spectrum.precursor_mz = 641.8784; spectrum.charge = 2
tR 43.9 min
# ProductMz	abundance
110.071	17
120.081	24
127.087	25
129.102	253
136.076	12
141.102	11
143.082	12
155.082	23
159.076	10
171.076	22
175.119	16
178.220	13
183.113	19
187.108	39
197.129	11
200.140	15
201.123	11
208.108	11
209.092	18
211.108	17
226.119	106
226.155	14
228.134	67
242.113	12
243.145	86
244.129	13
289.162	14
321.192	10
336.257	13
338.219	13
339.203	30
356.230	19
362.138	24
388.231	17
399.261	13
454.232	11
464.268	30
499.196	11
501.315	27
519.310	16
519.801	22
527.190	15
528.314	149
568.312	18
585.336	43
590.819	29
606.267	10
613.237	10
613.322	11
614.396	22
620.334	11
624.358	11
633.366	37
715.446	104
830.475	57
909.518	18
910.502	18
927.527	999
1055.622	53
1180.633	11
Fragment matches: y1 +R at 175.119; y2 +N at 289.162; y3 +V at 388.231; y4 +L at 501.315; y5 +L at 614.396; y6 +T at 715.446; y7 +D at 830.475; y8 +P at 927.527; y8++ at 464.268; y9 +K at 1055.622; y9++ at 528.314; y10++ +N at 585.336; b2 +IN at 228.134; b3 +K at 356.230; b5 +PD at 568.312; y8-H2O at 909.518; y8-NH3 at 910.502; y9-H2O++ at 519.310; y9-NH3++ at 519.801; b2-NH3 at 211.108; b3-H2O at 338.219; b3-NH3 at 339.203; a2 at 200.140; p-NH3++ at 633.366; int(KP) at 226.155; int(NK) at 243.145
Assignment: INKPDTLLVNR
P(correct): 99%
Modified residues: none
Molecular formula: C56H99N17O17
Calculated monoisotopic mass: 1281.7405 Da
Precursor error: +1.4 ppm

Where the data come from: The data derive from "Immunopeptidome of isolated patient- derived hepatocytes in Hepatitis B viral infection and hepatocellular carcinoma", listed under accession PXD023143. Source organism: Homo sapiens. The sample: extract: HLA-I bound peptides (immunoprecipitation). Note that the peptides were measured with no protease digestion. Run on Orbitrap Fusion Lumos, fragmented with HCD.